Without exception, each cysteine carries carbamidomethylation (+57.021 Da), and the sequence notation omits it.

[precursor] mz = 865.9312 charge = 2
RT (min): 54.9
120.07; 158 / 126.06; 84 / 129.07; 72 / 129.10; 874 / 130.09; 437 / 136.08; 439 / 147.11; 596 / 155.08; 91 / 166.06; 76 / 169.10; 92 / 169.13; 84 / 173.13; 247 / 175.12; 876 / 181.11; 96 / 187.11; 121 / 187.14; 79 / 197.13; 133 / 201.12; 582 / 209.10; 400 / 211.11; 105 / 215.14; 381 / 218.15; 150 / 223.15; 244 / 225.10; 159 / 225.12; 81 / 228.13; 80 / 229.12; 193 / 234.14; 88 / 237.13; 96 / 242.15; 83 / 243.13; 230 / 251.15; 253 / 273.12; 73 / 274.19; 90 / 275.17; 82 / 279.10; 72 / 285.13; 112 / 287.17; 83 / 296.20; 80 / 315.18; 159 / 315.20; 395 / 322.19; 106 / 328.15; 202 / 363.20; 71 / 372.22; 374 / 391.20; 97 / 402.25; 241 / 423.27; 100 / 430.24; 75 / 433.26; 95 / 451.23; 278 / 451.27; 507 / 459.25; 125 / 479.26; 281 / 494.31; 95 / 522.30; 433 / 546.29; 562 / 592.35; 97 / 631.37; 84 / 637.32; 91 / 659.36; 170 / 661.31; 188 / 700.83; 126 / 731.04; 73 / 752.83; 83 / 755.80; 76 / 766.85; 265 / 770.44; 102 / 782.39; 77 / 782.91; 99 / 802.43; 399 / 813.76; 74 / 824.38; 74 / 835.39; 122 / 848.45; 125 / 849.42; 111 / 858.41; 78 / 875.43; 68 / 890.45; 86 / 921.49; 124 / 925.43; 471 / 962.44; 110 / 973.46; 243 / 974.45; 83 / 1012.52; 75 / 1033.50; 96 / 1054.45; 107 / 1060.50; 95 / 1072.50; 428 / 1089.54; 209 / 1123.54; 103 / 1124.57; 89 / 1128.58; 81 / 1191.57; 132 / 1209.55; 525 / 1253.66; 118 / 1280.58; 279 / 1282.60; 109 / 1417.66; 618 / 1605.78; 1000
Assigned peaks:
129.10 → y1-H2O
130.09 → y1-NH3
136.08 → imm(Y)
147.11 → y1
173.13 → a2
201.12 → b2
218.15 → y2
296.20 → b3-H2O
315.20 → y3
322.19 → internal IHA
372.22 → y4
423.27 → a4
433.26 → b4-H2O
451.27 → b4
459.25 → y5
494.31 → a5
522.30 → b5
546.29 → y6
631.37 → a6
659.36 → b6
661.31 → y7
824.38 → y8
925.43 → y9
1072.50 → y10
1209.55 → y11
1280.58 → y12
1417.66 → y13
Peptide: SIIHAHFTYDSSGPAK
ID confidence: 99%
Modified residues: none; Calculated monoisotopic mass: 1729.8424 Da; Error: +3.2 ppm; Source protein: LLGL domain-containing protein (A0A5K4FD99); Position in protein: 816-831; Species: Schistosoma mansoni

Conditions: The sample was obtained from Schistosoma mansoni. Sample conditions: material: male head; time: adult, 45 days after mouse infection; sex: male. Proteins were subjected to digestion with trypsin.